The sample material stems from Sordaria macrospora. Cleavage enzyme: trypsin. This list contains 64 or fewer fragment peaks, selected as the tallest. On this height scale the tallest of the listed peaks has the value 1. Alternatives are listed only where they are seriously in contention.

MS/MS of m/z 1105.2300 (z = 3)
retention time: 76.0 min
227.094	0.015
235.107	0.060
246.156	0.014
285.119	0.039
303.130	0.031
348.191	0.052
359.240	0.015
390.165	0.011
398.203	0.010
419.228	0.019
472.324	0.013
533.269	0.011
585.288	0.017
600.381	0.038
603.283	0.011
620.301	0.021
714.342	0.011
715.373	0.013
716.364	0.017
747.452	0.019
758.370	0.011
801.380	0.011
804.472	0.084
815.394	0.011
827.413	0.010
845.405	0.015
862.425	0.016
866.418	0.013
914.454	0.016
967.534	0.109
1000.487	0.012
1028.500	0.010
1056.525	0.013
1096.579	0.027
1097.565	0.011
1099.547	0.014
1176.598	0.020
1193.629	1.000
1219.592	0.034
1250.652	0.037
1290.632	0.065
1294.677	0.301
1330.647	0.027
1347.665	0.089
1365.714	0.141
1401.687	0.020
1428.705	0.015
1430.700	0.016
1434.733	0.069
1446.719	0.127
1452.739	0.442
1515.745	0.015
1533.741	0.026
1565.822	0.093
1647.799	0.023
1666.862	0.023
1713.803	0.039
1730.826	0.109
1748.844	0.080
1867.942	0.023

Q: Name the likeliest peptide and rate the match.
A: AYIANSIEKDNAGVSNTISATPEYGFGALLAR (confidence 99%)

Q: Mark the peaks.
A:
235.107: b_2
246.156: y_2
285.119: int(SNT-H2O)
303.130: int(SNT)
348.191: b_3
359.240: y_3
390.165: int(PEY)
419.228: b_4
472.324: y_4
533.269: b_5
600.381: y_6
603.283: b_6-NH3
620.301: b_6
715.373: b_7-H2O
716.364: b_7-NH3
747.452: y_7
758.370: b_15-H2O++
804.472: y_8
815.394: b_16-H2O++
845.405: b_8-NH3
862.425: b_8
866.418: b_17-NH3++
967.534: y_9
1096.579: y_10
1099.547: parent-NH3+++
1176.598: y_11-NH3
1193.629: y_11
1219.592: b_11
1290.632: b_12
1294.677: y_12
1347.665: b_13
1365.714: y_13
1428.705: b_14-H2O
1434.733: y_14-H2O
1446.719: b_14
1452.739: y_14
1515.745: b_15-H2O
1533.741: b_15
1565.822: y_15
1647.799: b_16
1666.862: y_16
1730.826: b_17-H2O
1748.844: b_17
1867.942: y_18

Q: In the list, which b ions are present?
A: b2, b3, b4, b5, b6, b8, b11, b12, b13, b14, b15, b16 and b17.

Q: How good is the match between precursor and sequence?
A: The theoretical value, m/z 1105.2282, yields a relative error of +1.7 ppm.

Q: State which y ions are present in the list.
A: y2, y3, y4, y6, y7, y8, y9, y10, y11, y12, y13, y14, y15, y16 and y18.

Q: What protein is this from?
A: Sulfite reductase [NADPH] subunit beta (SMACR_07163, A0A8S8ZTY8), residues 488 to 519.